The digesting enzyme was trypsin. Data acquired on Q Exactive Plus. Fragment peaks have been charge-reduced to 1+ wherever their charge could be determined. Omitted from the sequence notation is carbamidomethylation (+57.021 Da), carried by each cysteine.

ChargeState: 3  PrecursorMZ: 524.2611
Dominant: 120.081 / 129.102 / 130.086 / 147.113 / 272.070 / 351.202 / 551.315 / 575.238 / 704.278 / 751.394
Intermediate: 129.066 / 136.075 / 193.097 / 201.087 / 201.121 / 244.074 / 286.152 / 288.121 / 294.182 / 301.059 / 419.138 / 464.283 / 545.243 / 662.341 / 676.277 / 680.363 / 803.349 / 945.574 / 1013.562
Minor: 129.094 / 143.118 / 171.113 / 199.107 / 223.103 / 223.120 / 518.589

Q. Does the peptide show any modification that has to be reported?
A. Modifications to report: none.

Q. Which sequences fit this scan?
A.
* QCFREVAESLGFK, probability 0.99

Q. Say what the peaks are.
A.
120.081	Imm-F
129.102	y1-H2O
130.086	y1-NH3
143.118	int VA-CO
147.113	y1
171.113	int VA
201.087	int AE
201.121	int SL
272.070	b2-NH3
286.152	int RE
288.121	b4-NH3²⁺
294.182	y2
351.202	y3
419.138	b3-NH3
464.283	y4
518.589	precursor-NH3³⁺
545.243	b9-H2O²⁺
551.315	y5
575.238	b4-NH3
662.341	y6-H2O
680.363	y6
704.278	b5-NH3
751.394	y7
803.349	b6-NH3

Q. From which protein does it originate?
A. Small ribosomal subunit protein uS14 (rps14p, A0A060HH61), residues 44 to 56.

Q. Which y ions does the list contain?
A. y1, y2, y3, y4, y5, y6 and y7.

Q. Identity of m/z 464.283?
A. It is y4 at m/z 464.283: the last 4 residues (LGFK), charge 1+.

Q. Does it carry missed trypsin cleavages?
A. 1 missed: after R4.